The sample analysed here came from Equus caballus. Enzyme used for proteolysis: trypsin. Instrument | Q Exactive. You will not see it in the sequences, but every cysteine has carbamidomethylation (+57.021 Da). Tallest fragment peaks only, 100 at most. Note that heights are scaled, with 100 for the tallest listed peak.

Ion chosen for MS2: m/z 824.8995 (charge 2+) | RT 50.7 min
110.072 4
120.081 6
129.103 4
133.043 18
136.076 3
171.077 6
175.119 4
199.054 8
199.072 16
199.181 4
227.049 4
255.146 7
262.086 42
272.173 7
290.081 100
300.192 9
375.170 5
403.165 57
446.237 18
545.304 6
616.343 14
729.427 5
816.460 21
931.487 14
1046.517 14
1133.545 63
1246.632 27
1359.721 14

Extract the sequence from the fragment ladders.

The precursor's neutral mass is 1647.784 Da, given m/z 824.8995 and charge 2+.

Start at 19.018 (water plus a proton) and follow the y series from the C-terminus:
y1 175.119: +156.101 = R
y2 272.173: +97.054 = P
y4 446.237: +174.064 = possibly S + S
y5 545.304: +99.067 = V
y6 616.343: +71.039 = A
y7 729.427: +113.084 = L/I
y8 816.460: +87.033 = S
y9 931.487: +115.027 = D
y10 1046.517: +115.030 = D
y11 1133.545: +87.028 = S
y12 1246.632: +113.087 = L/I
y13 1359.721: +113.089 = L/I
Whole peptide (MH+) minus the last y ion: 289.07 = tentatively C(+57.02) + E, order unknown

b fragments, read from the N-terminus, starting with one proton (1.007):
b2 290.081: +289.074 = tentatively C(+57.02) + E, order unknown
b3 403.165: +113.084 = L/I

Partial sequence: [289.074 Da]LLSDDSLAV[174.064 Da]PR. Any L could be I.

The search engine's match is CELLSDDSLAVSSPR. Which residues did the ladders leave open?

The gap of 289.074 is C[Carbamidomethyl]E, calculated 289.073.
The gap of 174.064 is SS, calculated 174.064.
Whole peptide: calculated 1647.777 Da, measured 1647.784.

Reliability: 99%
Fragment matches: y1 175.119, y2 272.173, y4 446.237, y5 545.304, y6 616.343, y7 729.427, y8 816.460, y9 931.487, y10 1046.517, y11 1133.545, y12 1246.632, y13 1359.721, b2 290.081, b3 403.165, y2-NH3 255.146, a1 133.043, a2 262.086, a3 375.170